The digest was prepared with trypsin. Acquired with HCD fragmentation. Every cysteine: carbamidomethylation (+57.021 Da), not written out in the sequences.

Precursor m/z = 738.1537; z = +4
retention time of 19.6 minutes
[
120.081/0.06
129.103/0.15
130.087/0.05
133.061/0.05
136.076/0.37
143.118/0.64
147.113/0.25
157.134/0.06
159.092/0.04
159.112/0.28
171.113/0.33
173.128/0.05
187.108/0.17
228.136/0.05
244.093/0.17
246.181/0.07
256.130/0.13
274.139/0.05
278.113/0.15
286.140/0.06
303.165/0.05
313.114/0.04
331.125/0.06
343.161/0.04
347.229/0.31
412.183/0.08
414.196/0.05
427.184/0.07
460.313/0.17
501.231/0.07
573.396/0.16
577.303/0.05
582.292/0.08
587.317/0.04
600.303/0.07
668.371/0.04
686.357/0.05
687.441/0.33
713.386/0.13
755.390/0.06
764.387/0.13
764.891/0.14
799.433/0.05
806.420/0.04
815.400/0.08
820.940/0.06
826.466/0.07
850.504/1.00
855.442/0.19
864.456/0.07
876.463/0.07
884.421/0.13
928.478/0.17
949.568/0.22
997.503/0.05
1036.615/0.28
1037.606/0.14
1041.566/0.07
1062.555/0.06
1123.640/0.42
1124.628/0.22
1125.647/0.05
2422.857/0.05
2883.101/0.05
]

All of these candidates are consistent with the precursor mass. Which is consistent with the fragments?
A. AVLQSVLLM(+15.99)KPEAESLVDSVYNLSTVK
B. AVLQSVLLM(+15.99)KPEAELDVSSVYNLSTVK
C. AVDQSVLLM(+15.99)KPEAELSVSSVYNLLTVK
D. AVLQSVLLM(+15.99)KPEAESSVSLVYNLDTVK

AVDQSVLLM(+15.99)KPEAELSVSSVYNLLTVK, labeled C. The b and y ion matches total 4 for A, 4 for B, 22 for C and 4 for D.

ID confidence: 0.99
Peak labels: y1 +K (147.113), y2 +V (246.181), y3 +T (347.229), y4 +L (460.313), y5 +L (573.396), y6 +N (687.441), y7 +Y (850.504), y8 +V (949.568), y9 +S (1036.615), y10 +S (1123.640), y16^2+ (876.463), y19^2+ +M(+15.99)KP (1062.555), b2 +AV (171.113), b3 +D (286.140), b4 +Q (414.196), b5 +S (501.231), b6 +V (600.303), b7 +L (713.386), b8 +L (826.466), b14^2+ (764.387), b15^2+ +L (820.940), b16^2+ +S (864.456), y1-H2O (129.103), y1-NH3 (130.087), b6-H2O (582.292), b10-CH4SO (1037.606), b14-H2O^2+ (755.390), b16-H2O^2+ (855.442), a2 (143.118), int(SV-CO) (159.112), int(SV) (187.108), int(NL) (228.136), int(DQ) (244.093), int(SVS-H2O) (256.130), int(SVS) (274.139), int(YN) (278.113), int(DQS-H2O) (313.114), int(DQS) (331.125), int(VDQ) (343.161), int(PEAE) (427.184), imm Y (136.076), b14^2+ 13C (764.891)